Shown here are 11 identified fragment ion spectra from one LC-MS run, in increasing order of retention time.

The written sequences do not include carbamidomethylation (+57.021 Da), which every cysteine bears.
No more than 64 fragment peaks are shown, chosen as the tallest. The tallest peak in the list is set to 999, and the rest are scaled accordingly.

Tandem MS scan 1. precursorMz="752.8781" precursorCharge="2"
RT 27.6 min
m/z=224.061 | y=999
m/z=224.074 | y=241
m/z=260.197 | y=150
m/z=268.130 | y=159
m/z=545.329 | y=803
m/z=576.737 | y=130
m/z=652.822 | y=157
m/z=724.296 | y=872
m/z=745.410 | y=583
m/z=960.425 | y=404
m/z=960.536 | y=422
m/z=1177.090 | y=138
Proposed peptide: LSDNDSKAEPSTIK
ID confidence: probable, 90%
Could also be: none found
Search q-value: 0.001; From protein: Ras-related protein ARA-3 (KK1_021784, A0A151TM69)
Fragment ions: {"y2": 260.197, "y5": 545.329, "y7": 745.410, "y9": 960.536, "y12^2": 652.822, "b9": 960.425}

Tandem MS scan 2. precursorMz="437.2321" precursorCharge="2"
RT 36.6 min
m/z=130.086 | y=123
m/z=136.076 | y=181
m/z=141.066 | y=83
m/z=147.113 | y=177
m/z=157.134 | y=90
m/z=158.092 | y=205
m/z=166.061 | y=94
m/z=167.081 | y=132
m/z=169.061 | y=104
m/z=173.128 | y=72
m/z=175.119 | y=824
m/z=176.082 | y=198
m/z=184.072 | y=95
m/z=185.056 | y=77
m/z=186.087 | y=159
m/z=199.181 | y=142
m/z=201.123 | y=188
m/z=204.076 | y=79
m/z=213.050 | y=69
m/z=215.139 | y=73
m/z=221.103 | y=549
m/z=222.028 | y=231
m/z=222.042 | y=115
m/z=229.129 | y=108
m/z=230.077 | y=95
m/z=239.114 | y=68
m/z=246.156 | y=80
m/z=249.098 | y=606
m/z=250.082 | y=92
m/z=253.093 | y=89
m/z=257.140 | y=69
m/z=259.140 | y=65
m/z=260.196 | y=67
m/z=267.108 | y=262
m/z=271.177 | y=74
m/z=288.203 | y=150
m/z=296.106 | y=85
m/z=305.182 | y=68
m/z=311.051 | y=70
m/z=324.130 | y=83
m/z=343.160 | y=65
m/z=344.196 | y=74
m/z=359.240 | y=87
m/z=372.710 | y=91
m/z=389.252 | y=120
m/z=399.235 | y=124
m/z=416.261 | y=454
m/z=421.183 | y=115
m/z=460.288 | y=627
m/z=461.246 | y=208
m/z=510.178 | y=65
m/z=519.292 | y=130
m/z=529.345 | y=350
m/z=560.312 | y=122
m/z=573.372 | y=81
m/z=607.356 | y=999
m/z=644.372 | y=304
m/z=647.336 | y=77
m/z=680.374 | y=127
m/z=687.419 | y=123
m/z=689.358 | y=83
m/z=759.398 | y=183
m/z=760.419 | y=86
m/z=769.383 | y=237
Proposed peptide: EHFTLAR
ID confidence: confident, 99%
Could also be: none found
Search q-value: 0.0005; From protein: Methylcrotonoyl-CoA carboxylase subunit alpha (KK1_043989, A0A151QXF8)
Fragment ions: {"y1": 175.119, "y2": 246.156, "y3": 359.240, "y4": 460.288, "y5": 607.356, "y6^2": 372.710, "b2": 267.108, "y1-17": 158.092, "y2-17": 229.129, "b2-18": 249.098, "a2": 239.114}

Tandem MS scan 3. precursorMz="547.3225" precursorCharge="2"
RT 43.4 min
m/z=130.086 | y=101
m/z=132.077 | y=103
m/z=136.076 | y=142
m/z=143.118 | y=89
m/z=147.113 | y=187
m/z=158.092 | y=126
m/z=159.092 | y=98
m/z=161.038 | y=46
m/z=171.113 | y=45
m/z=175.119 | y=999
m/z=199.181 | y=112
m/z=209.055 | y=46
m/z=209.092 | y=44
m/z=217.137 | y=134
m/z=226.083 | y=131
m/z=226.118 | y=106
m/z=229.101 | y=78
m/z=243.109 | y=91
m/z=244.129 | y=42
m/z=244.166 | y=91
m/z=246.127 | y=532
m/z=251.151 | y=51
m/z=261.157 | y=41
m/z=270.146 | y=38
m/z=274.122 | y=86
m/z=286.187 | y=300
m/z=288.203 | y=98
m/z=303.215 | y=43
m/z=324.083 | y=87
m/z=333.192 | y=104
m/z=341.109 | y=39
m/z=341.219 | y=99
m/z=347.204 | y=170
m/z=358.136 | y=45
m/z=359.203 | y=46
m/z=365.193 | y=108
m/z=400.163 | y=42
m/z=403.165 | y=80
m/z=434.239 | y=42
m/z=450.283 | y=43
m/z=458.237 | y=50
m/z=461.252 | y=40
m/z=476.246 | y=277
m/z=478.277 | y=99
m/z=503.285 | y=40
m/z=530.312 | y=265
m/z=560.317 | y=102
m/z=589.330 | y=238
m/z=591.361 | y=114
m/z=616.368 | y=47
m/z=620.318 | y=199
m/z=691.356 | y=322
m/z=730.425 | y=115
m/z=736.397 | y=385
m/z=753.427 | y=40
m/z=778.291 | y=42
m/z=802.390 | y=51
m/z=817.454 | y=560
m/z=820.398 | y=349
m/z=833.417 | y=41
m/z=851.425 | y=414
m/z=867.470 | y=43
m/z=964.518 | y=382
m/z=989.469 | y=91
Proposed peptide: ILNHLIENK
ID confidence: confident, 99%
Could also be: none found
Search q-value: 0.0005; From protein: UTP--glucose-1-phosphate uridylyltransferase (KK1_029960, A0A151S0L7)
Fragment ions: {"y1": 147.113, "y2": 261.157, "y4": 503.285, "y5": 616.368, "y6": 753.427, "y7": 867.470, "y7^2": 434.239, "b3": 341.219, "b4": 478.277, "b5": 591.361, "y1-17": 130.086, "y2-17": 244.129, "y6-17": 736.397, "b4-17": 461.252, "a2": 199.181, "a4": 450.283}

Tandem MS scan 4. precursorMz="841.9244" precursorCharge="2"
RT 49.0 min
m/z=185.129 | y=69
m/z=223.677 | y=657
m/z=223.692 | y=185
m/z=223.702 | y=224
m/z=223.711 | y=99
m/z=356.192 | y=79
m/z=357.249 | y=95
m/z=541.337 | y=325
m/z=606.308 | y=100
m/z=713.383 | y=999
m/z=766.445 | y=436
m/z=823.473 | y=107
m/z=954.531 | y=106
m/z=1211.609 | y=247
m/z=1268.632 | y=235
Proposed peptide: IATEGPCSTPQPSPLK
ID confidence: probable, 90%
Could also be: none found
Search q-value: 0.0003; From protein: Acyl-CoA-binding domain-containing protein 2 (KK1_031881, A0A151RVG0)
Fragment ions: {"y3": 357.249, "y5": 541.337, "y7": 766.445, "y9": 954.531, "y11": 1211.609, "y11^2": 606.308, "y12": 1268.632, "b2": 185.129}

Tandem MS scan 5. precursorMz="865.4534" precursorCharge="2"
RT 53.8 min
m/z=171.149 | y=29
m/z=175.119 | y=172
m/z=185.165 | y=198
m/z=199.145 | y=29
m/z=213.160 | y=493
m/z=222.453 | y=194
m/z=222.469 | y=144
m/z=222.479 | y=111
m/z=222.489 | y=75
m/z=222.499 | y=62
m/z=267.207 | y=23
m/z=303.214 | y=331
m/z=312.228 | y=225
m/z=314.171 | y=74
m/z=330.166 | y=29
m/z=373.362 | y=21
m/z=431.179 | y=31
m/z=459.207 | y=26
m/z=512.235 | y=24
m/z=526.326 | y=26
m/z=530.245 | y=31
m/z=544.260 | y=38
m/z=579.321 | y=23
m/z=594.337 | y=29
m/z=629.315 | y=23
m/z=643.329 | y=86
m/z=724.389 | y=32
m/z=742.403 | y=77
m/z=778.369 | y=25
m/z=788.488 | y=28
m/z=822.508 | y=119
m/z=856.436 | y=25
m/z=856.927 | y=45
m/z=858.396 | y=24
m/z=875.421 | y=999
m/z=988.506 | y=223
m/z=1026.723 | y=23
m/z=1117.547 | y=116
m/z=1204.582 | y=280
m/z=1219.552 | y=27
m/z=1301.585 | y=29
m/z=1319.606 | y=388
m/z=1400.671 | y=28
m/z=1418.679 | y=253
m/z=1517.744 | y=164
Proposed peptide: IVVVDSELPSGESDKR
ID confidence: confident, 99%
Could also be: none found
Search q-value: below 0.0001; From protein: Phospholipase D (KK1_003054, A0A151SPP5)
Fragment ions: {"y1": 175.119, "y2": 303.214, "y7": 778.369, "y8": 875.421, "y9": 988.506, "y10": 1117.547, "y11": 1204.582, "y12": 1319.606, "y13": 1418.679, "y14": 1517.744, "b2": 213.160, "b3": 312.228, "b5": 526.326, "b7": 742.403, "y8-17": 858.396, "y12-18": 1301.585, "y13-18": 1400.671, "b7-18": 724.389, "a2": 185.165, "int(VV-28)": 171.149, "int(VV)": 199.145, "int(VVD)": 314.171, "int(SEL)": 330.166, "int(VDSE)": 431.179}

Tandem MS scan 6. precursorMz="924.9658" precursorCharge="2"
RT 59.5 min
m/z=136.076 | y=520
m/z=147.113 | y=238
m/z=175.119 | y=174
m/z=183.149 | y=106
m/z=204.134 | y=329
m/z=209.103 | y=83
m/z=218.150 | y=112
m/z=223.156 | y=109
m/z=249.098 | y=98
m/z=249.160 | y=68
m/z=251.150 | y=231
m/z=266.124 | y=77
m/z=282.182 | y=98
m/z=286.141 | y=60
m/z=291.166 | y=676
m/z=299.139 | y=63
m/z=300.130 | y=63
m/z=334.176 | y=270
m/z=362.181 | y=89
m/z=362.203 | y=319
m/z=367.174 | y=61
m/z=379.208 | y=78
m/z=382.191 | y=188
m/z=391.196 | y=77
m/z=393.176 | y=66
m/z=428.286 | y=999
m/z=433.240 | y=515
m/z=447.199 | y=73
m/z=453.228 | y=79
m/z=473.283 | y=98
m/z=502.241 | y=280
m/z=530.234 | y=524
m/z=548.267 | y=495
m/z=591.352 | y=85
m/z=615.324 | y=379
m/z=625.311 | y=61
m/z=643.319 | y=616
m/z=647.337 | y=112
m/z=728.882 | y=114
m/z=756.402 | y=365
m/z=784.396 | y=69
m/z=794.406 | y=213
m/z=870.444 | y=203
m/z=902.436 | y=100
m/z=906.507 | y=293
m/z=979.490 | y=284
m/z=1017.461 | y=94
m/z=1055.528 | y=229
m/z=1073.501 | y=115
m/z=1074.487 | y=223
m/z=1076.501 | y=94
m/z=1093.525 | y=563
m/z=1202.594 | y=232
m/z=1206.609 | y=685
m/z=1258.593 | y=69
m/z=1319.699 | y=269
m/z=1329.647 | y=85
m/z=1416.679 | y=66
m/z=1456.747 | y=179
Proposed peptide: YTQHLINGQFVDAASGK
ID confidence: confident, 99%
Could also be: none found
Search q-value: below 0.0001; From protein: aldehyde dehydrogenase (NAD(+)) (KK1_002531, A0A151SN82)
Fragment ions: {"y1": 147.113, "y2": 204.134, "y3": 291.166, "y4": 362.203, "y5": 433.240, "y6": 548.267, "y7": 647.337, "y8": 794.406, "y10": 979.490, "y11": 1093.525, "y12": 1206.609, "y13": 1319.699, "y14": 1456.747, "y14^2": 728.882, "b3": 393.176, "b4": 530.234, "b5": 643.319, "b6": 756.402, "b7": 870.444, "b9": 1055.528, "b10": 1202.594, "b12": 1416.679, "y11-17": 1076.501, "y15-17^2": 784.396, "b5-18": 625.311, "a4": 502.241, "a5": 615.324, "int(HL-28)": 223.156, "int(HL)": 251.150, "int(QH)": 266.124, "int(VDA)": 286.141, "int(NGQ)": 300.130, "int(TQH)": 367.174, "int(QHL)": 379.208, "int(NGQF)": 447.199, "immonium Y": 136.076}

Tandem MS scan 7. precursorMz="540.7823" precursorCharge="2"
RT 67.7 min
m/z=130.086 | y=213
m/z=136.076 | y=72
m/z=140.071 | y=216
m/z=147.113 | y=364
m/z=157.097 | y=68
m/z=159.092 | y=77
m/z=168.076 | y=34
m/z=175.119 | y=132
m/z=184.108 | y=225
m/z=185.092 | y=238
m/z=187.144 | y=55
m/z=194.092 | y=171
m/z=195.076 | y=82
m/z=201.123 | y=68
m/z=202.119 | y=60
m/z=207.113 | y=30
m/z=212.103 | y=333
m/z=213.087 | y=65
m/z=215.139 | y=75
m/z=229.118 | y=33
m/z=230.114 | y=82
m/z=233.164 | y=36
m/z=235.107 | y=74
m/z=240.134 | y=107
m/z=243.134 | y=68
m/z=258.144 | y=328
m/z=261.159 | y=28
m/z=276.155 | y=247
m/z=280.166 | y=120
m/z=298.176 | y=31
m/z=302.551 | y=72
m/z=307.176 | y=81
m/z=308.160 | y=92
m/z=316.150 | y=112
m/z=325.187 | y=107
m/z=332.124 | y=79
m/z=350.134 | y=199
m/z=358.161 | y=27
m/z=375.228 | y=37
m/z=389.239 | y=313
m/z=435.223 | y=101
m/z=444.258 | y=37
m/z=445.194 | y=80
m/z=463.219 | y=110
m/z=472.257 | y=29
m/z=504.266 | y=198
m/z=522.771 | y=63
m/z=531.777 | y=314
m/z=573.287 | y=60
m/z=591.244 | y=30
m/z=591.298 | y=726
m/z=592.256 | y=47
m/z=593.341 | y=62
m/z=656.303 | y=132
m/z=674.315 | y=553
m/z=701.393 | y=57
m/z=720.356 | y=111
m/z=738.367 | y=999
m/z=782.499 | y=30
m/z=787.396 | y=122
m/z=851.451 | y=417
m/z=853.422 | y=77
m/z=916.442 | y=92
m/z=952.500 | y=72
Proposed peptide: QTIFSDLEK
ID confidence: confident, 99%
Could also be: none found
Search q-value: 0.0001; From protein: Peroxisomal fatty acid beta-oxidation multifunctional protein (KK1_013290, A0A151TIU1)
Fragment ions: {"y1": 147.113, "y2": 276.155, "y3": 389.239, "y4": 504.266, "y5": 591.298, "y6": 738.367, "y7": 851.451, "y8": 952.500, "b2": 230.114, "y1-17": 130.086, "y2-18": 258.144, "y5-18": 573.287, "y6-18": 720.356, "b2-18": 212.103, "b2-17": 213.087, "b3-18": 325.187, "b4-18": 472.257, "b6-18": 674.315, "b7-18": 787.396, "b8-18": 916.442, "a2": 202.119, "precursor-18^2": 531.777, "int(TI-28)": 187.144, "int(DL-28)": 201.123, "int(FS-28)": 207.113, "int(TI)": 215.139, "int(DL)": 229.118, "int(IF-28)": 233.164, "int(FS)": 235.107, "int(LE)": 243.134, "int(IF)": 261.159, "int(SDL)": 316.150, "int(FSD-18)": 332.124, "int(FSD)": 350.134, "int(DLE)": 358.161, "int(SDLE)": 445.194, "int(IFSD)": 463.219}

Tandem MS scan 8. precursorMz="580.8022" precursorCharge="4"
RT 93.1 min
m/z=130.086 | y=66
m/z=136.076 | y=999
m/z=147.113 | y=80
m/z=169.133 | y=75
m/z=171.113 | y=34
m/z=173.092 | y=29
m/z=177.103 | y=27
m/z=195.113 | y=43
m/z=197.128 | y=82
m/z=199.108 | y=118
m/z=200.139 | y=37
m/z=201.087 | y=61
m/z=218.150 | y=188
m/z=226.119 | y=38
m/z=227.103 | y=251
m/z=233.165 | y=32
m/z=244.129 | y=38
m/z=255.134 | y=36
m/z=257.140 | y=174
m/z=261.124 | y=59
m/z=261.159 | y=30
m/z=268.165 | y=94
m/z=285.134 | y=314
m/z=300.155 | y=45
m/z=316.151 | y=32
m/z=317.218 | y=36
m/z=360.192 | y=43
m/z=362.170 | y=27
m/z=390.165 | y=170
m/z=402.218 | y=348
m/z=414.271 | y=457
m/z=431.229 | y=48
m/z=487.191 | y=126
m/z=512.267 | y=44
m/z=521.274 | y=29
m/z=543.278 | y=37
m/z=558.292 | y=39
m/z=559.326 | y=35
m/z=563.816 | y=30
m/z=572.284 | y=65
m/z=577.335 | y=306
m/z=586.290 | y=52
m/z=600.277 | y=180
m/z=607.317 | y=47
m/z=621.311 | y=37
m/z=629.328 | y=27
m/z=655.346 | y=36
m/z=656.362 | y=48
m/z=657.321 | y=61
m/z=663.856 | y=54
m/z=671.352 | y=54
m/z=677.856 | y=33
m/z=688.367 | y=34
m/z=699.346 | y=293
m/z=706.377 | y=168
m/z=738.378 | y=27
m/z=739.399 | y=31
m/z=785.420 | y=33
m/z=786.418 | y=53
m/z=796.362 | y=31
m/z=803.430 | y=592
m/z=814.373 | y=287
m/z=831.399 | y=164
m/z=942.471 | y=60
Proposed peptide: HFSDLVDKVAELYPEYPVAK
ID confidence: confident, 99%
Could also be: none found
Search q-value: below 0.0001; From protein: Dihydroflavonol-4-reductase (KK1_020434, A0A151UA70)
Fragment ions: {"y1": 147.113, "y2": 218.150, "y3": 317.218, "y4": 414.271, "y5": 577.335, "y6": 706.377, "y7": 803.430, "y7^2": 402.218, "b2": 285.134, "b4": 487.191, "b5": 600.277, "b6": 699.346, "b7": 814.373, "b8": 942.471, "b9^2": 521.274, "b11^2": 621.311, "b12^2": 677.856, "y1-17": 130.086, "y2-18": 200.139, "y6-18": 688.367, "y7-18": 785.420, "b7-18": 796.362, "b9-18^2": 512.267, "a2": 257.140, "a5": 572.284, "a6": 671.352, "int(PV-28)": 169.133, "int(VA)": 171.113, "int(AE-28)": 173.092, "int(PV)": 197.128, "int(PE-28)": 199.108, "int(AE)": 201.087, "int(PE)": 227.103, "int(DK)": 244.129, "int(YP)": 261.124, "int(PVA)": 268.165, "int(VAE)": 300.155, "int(SDL)": 316.151, "int(YPV)": 360.192, "int(YPE)": 390.165, "int(YPVA)": 431.229, "int(PEYPV)": 586.290, "int(PEYPVA)": 657.321, "immonium Y": 136.076}

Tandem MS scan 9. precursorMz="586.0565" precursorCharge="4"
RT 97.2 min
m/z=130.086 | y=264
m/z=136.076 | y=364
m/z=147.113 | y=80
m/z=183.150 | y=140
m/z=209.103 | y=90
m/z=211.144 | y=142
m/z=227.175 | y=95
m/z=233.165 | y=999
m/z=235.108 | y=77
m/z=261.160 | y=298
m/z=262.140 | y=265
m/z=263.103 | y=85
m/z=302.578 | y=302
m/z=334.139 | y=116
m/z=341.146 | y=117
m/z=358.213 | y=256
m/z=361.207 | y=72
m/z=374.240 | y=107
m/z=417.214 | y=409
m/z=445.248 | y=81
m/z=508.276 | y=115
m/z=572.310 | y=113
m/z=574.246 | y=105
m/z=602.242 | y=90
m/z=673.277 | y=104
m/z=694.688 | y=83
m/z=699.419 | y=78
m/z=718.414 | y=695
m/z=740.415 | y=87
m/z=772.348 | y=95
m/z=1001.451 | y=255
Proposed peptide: FIFDAMHAVTGAYAKPIFVDK
ID confidence: probable, 90%
Could also be: none found
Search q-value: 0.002; From protein: phosphoglucomutase (alpha-D-glucose-1,6-bisphosphate-dependent) (KK1_007636, A0A151U6T2)
Fragment ions: {"y1": 147.113, "y2": 262.140, "y3": 361.207, "y4": 508.276, "y6": 718.414, "y14^2": 740.415, "b2": 261.160, "y1-17": 130.086, "a2": 233.165, "int(PI-28)": 183.150, "int(HA)": 209.103, "int(PI)": 211.144, "int(AY)": 235.108, "int(FD)": 263.103, "int(FDA)": 334.139, "int(PIF)": 358.213, "int(PIFVD)": 572.310, "immonium Y": 136.076}

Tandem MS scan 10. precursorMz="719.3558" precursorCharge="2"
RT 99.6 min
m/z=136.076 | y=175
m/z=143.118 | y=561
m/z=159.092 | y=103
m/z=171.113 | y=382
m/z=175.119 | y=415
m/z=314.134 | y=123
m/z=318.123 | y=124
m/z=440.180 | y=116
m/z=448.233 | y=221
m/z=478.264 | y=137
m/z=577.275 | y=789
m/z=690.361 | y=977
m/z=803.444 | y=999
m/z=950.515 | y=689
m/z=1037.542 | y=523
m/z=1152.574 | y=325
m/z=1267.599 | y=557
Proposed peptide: GLDDSFLLELCR
ID confidence: confident, 99%
Could also be: none found
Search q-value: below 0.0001; From protein: Homoserine dehydrogenase (KK1_011356, A0A151TDL9)
Fragment ions: {"y1": 175.119, "y3": 448.233, "y4": 577.275, "y5": 690.361, "y6": 803.444, "y7": 950.515, "y8": 1037.542, "y9": 1152.574, "y10": 1267.599, "b2": 171.113, "y2-17": 318.123, "a2": 143.118}

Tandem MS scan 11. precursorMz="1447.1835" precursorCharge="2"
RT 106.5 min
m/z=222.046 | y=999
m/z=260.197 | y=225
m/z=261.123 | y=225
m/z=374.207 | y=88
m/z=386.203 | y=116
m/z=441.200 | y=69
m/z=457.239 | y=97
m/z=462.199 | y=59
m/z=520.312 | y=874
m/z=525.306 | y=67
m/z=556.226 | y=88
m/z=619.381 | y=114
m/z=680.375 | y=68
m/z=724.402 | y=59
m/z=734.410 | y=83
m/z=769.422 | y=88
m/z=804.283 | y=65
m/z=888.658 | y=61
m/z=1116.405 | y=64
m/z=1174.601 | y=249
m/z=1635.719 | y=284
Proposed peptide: LGGSALAQAFDQVGDECPDLDDVPYLK
ID confidence: probable, 90%
Could also be: none found
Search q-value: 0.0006; From protein: phosphoribosylformylglycinamidine synthase (KK1_045178, A0A151QUH5)
Fragment ions: {"y2": 260.197, "y4": 520.312, "y5": 619.381, "y6": 734.410, "y10": 1174.601, "y14": 1635.719, "b5": 386.203, "b9": 769.422, "b8-18": 680.375, "int(PY)": 261.123, "int(PYL)": 374.207, "int(PDLD)": 441.200, "int(QAFD)": 462.199, "int(PDLDD)": 556.226}

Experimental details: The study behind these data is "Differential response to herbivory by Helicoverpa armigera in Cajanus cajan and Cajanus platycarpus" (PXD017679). Taxon: Cajanus cajan. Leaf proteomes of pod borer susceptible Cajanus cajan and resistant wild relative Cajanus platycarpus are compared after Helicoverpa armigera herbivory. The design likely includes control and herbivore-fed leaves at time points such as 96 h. Sample details: material: leaf. Digestion of the proteins employed trypsin. These spectra were measured on Q Exactive HF.